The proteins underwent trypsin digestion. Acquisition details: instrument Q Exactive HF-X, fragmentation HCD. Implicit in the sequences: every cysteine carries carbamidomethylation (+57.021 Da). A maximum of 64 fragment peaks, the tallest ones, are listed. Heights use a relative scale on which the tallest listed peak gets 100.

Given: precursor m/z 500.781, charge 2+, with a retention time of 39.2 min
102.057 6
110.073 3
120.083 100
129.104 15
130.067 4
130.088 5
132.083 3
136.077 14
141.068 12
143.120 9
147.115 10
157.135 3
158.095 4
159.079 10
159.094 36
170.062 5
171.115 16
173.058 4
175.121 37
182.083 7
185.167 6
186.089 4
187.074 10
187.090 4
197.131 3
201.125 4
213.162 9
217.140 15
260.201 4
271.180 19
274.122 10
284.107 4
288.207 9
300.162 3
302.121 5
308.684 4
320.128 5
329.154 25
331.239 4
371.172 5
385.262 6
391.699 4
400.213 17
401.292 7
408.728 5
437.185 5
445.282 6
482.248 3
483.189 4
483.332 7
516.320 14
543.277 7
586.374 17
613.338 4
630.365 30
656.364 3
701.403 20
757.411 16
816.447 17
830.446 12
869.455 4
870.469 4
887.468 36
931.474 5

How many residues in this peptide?
Length: 9 residues.

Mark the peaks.
y1+ 175.12
y2+ 288.21
y3+ 401.29
y5+ 586.37
y6+ 701.40
y7+ 830.45
y8+ 887.47
b2+ 171.12
b3+ 300.16
y1-NH3+ 158.10
y2-NH3+ 271.18
y8-H2O+ 869.46
a2+ 143.12
immonium E 102.06

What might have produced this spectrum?
LGEDGQILR
P(correct): 0.99
Further peaks fit a co-eluting peptide: ADWNANALK (2+, m/z 501.76): y1+ 147.12, b2+ 187.07, y2+ 260.20, y3+ 331.24, y4+ 445.28, y5+ 516.32, y6+ 630.37, y7+ 816.45, y8+ 931.47